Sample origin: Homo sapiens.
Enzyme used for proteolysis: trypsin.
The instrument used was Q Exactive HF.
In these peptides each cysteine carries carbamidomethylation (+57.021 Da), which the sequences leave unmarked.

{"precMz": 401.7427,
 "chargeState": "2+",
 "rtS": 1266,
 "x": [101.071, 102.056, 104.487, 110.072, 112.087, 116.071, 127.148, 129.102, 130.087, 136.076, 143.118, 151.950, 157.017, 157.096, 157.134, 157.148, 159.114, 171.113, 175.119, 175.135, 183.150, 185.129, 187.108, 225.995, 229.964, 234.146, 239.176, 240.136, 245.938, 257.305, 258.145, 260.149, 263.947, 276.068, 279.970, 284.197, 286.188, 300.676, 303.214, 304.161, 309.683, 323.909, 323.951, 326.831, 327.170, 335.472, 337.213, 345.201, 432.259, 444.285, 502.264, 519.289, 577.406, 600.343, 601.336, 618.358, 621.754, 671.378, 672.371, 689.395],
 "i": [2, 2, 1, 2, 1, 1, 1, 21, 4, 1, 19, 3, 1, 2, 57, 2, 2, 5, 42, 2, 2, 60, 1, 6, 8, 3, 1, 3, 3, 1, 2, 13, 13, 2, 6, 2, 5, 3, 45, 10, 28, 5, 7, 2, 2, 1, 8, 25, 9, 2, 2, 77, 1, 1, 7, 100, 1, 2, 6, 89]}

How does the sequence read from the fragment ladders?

Converting the precursor at m/z 401.7427 (2+) to neutral mass gives 801.471 Da.

y ladder, starting at 19.018 for water plus a proton, read from the C-terminus:
y1 175.119: +156.101 = R
y2 303.214: +128.095 = K
y3 432.259: +129.045 = E
y4 519.289: +87.030 = S
y5 618.358: +99.069 = V
y6 689.395: +71.037 = A
Remainder from the last y ion to MH+: 113.08 = L/I

b series, N-terminal end first, starting from the mass of a proton (1.007):
b2 185.129: +184.122 = maybe A + L/I; order not shown
b3 284.197: +99.068 = V

The match is the peptide IAVSEKR. Its calculated mass is 801.471 Da. Caveat: nothing in these steps tells L from I.

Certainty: confident, 99%
Peaks accounted for: 175.119 -> y1, 303.214 -> y2, 432.259 -> y3, 519.289 -> y4, 260.149 -> y4^2, 618.358 -> y5, 309.683 -> y5^2, 689.395 -> y6, 345.201 -> y6^2, 185.129 -> b2, 284.197 -> b3, 286.188 -> y2-NH3, 502.264 -> y4-NH3, 600.343 -> y5-H2O, 601.336 -> y5-NH3, 300.676 -> y5-H2O^2, 671.378 -> y6-H2O, 672.371 -> y6-NH3, 157.134 -> a2, 143.118 -> internal AV-CO, 159.114 -> internal VS-CO, 171.113 -> internal AV, 187.108 -> internal VS, 240.136 -> internal EK-H2O, 258.145 -> internal EK, 102.056 -> E immonium, 112.087 -> R-NH3 immonium